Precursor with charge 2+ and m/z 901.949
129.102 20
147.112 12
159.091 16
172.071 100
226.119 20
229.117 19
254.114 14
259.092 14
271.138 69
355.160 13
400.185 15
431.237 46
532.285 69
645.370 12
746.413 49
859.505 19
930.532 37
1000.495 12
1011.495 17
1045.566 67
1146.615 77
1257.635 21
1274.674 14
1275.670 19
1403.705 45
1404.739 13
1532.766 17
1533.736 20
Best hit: GNVEEQTDALTITHFK, almost certain, 99%
Modifications: none
Chemical formula: C78H123N21O28
Monoisotopic mass: 1801.8846 Da
Backbone bonds with an ion: 13 of 15
From protein: Reduced viability upon starvation protein 167 (RVS167, P39743)
Residues: 261-276
Species: Saccharomyces cerevisiae
Measured neutral mass: 1801.883 Da
Order not shown by the fragments: G1-N2, H14-F15
Identified fragments: 172.071 is b2, 1146.615 is y10, 271.138 is b3, 532.285 is y4, 1045.566 is y9, 746.413 is y6, 431.237 is y3, 1403.705 is y12, 930.532 is y8, 1257.635 is y11-NH3, 129.102 is y1-H2O, 1275.670 is y11 iso1, 229.117 is VE internal, 859.505 is y7, 1532.766 is y13, 400.185 is b4, 1274.674 is y11, 259.092 is EE internal, 254.114 is b3-NH3, 645.370 is y5, 147.112 is y1

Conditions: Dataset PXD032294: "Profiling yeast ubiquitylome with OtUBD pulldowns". Material from Saccharomyces cerevisiae was analysed. Experimental condition: material: whole cell lysate, affinity pulldown eluate; medium: YPD; time: mid-exponential phase. Digestion: trypsin. Data were collected on Q Exactive.